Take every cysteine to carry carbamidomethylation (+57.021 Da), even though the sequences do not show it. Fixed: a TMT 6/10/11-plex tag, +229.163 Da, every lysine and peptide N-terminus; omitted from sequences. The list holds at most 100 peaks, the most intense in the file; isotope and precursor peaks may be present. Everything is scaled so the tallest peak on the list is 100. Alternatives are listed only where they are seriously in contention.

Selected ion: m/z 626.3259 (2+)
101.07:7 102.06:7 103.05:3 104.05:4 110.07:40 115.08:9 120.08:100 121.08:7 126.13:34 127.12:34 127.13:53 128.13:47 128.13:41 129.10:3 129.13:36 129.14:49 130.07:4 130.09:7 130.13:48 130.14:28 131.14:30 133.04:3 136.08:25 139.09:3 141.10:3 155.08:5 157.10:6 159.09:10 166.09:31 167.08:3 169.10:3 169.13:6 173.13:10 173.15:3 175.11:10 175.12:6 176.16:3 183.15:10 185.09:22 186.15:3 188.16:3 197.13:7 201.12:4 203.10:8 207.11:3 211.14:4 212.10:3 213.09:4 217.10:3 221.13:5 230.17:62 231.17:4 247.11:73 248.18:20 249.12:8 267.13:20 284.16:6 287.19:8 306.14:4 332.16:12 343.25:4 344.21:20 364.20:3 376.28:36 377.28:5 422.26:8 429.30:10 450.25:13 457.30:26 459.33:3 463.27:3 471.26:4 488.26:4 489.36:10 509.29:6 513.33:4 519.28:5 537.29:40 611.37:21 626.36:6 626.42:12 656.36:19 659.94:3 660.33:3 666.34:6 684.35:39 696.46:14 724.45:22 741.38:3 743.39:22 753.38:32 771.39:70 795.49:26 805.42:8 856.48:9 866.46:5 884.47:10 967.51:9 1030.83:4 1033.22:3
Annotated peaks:
166.09 y1
267.13 y2
287.19 b1
450.25 b2
537.29 b3
684.35 b4
771.39 b5
884.47 b6
249.12 y2-18
519.28 b3-18
666.34 b4-18
753.38 b5-18
866.46 b6-18
967.51 b7-18
422.26 a2
509.29 a3
656.36 a4
743.39 a5
856.48 a6
120.08 F immonium
136.08 Y immonium
230.17 tag ion
126.13 tag reporter
127.12 tag reporter
127.13 tag reporter
128.13 tag reporter
128.13 tag reporter
129.13 tag reporter
129.14 tag reporter
130.13 tag reporter
130.14 tag reporter
131.14 tag reporter
121.08 F immonium+i
231.17 tag ion+i
First choice: GYSFSLTTF
Confidence in the match: very high
PTMs: only the fixed ones
Monoisotopic mass: 1250.6386 Da
Precursor neutral mass: 1250.637 Da

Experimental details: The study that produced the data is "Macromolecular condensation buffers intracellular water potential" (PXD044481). The biological source of the sample is Mus musculus. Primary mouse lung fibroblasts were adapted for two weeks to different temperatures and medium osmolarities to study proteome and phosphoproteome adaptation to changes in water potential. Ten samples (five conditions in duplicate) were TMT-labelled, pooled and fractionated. Recorded for this sample: material: primary lung fibroblasts; tmt channels: control, hypoosmotic, hyperosmotic, low temperature, high temperature (duplicates) mixed in one run. Enzyme used for proteolysis: trypsin. Fragmentation: HCD; instrument: Q Exactive.